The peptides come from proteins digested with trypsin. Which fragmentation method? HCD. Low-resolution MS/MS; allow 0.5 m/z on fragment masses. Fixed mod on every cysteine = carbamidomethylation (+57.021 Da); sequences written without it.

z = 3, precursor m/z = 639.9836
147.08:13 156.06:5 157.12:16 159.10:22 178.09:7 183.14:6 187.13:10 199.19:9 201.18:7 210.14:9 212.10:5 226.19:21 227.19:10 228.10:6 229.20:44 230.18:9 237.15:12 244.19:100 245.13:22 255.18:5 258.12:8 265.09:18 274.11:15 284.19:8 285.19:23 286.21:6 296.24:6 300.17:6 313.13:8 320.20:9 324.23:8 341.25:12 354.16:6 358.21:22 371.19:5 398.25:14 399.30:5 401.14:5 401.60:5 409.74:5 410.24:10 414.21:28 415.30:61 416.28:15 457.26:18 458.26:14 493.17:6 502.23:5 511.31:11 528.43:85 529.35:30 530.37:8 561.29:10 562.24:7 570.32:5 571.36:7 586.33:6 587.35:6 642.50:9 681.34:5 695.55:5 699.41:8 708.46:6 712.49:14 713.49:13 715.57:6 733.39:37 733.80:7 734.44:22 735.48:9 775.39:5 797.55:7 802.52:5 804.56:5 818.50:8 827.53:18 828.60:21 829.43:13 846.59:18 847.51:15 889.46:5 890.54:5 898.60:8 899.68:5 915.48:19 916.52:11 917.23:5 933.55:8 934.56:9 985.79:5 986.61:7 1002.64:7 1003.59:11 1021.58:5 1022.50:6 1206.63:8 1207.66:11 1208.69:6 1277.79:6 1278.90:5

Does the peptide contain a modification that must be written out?
The answer is no.

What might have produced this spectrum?
  FEHFGDLSSADAILGNPK | 99%

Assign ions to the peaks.
147.08  y1
226.19  y2-H2O
244.19  y2
341.25  y3-NH3
358.21  y3
398.25  y4-NH3
399.30  y4-NH3 13C
414.21  b3
415.30  y4
416.28  y4 13C
528.43  y5
529.35  y5 13C
561.29  b4
712.49  y7
733.39  b6
827.53  y8
898.60  y9
899.68  y9 13C
915.48  b8-H2O
916.52  b8-H2O 13C
933.55  b8
1206.63  b11

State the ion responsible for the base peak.
mz=244.19; ion=y2; description=the last 2 residues (PK), charge 1+

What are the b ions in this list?
b3, b4, b6, b8 and b11.

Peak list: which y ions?
y1, y2, y3, y4, y5, y7, y8 and y9.